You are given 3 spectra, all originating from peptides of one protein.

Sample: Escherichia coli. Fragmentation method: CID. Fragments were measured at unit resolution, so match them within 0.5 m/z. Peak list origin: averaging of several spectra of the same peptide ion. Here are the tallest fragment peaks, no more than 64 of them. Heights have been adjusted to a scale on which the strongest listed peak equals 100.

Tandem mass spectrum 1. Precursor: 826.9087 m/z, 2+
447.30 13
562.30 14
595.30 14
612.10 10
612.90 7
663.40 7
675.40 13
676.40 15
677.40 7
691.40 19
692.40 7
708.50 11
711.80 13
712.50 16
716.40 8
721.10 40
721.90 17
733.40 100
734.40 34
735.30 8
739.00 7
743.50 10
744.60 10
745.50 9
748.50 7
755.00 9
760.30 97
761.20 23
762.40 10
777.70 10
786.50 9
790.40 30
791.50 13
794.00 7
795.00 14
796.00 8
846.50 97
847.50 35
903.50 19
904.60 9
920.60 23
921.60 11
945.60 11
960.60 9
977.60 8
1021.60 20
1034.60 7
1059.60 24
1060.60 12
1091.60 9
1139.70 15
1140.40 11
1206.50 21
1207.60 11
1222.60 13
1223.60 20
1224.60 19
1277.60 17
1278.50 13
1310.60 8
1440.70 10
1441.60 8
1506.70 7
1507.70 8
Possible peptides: {"VLYAM(ox)NVLGNDWNK": "near certain"}
Marked peaks: y3 or b4 at 447.30, y4 at 562.30, y5 at 676.40, y5+i at 677.40, b6-NH3 at 691.40, b6-NH3+i at 692.40, b6 at 708.50, y6-NH3 at 716.40, y12²⁺ at 721.10, y6 at 733.40, y6+i at 734.40, y13²⁺ at 777.70, b7-NH3 at 790.40, b7-NH3+i at 791.50, y7 at 846.50, y7+i at 847.50, b8-NH3 at 903.50, b8-NH3+i at 904.60, b8 at 920.60, b8+i at 921.60, y8 at 945.60, b9-NH3 at 960.60, b9 at 977.60, y9 at 1059.60, y9+i at 1060.60, b10 at 1091.60, y10 or b11 at 1206.50, y11 at 1277.60, y11+i at 1278.50, y12 at 1440.70, y12+i at 1441.60, b13 at 1506.70

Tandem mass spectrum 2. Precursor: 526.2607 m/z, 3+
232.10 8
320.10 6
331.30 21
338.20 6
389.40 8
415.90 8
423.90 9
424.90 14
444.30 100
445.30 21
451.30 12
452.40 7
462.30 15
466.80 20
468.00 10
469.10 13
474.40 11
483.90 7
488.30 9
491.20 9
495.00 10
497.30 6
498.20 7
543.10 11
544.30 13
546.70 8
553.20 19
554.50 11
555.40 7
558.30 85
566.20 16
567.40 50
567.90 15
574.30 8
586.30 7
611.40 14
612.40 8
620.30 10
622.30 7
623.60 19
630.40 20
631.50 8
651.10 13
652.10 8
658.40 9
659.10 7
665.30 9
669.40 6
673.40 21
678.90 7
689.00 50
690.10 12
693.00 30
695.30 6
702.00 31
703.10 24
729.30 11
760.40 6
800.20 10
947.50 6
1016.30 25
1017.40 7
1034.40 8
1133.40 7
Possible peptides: {"SSYLDYAM(ox)SVIVGR": "near certain"}
Marked peaks: y2 at 232.10, b3-H2O at 320.10, y3 at 331.30, b3 at 338.20, y7²⁺ at 389.40, y8-H2O²⁺ at 415.90, y8²⁺ at 424.90, y4 at 444.30, y4+i at 445.30, b4 at 451.30, b8²⁺ at 474.40, y9-H2O²⁺ at 497.30, b10-H2O²⁺ at 558.30, b5 at 566.20, b10²⁺ at 567.40, y11²⁺ at 620.30, y6 at 630.40, y6+i at 631.50, b12²⁺ at 673.40, b13-H2O²⁺ or y12-H2O²⁺ at 693.00, y12²⁺ or b13²⁺ at 702.00, b6 at 729.30, y7-NH3 at 760.40, b7 at 800.20, b8 at 947.50, b9 at 1034.40, b10 at 1133.40

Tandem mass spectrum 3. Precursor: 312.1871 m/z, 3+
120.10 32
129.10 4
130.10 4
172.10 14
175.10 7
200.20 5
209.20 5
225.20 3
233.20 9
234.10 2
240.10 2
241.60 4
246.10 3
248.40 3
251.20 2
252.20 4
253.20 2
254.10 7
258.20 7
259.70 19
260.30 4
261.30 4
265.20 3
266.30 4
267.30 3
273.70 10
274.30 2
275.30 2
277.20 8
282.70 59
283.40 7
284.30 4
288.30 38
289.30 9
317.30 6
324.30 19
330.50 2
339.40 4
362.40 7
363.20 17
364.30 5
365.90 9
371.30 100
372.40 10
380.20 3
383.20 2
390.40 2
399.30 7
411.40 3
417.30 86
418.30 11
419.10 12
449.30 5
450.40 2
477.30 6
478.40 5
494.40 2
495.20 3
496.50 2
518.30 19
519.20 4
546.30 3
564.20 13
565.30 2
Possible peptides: {"RTIFELR": "near certain"}
Marked peaks: immonium F at 120.10, y1 at 175.10, b2 at 258.20, b4²⁺ at 259.70, y4-H2O²⁺ at 273.70, y4²⁺ at 282.70, y2 at 288.30, b5²⁺ at 324.30, b3 at 371.30, b3+i at 372.40, y3-H2O at 399.30, y3 at 417.30, y3+i at 418.30, b4 at 518.30, b4+i at 519.20

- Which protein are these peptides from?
  DNA gyrase subunit A (gyrA, P0AES4).

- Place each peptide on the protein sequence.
  SSYLDYAMSVIVGR (19-32), VLYAMNVLGNDWNK (48-61), RTIFELR (365-371).

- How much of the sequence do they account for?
  Sequence coverage is 4% (35 of 875 residues).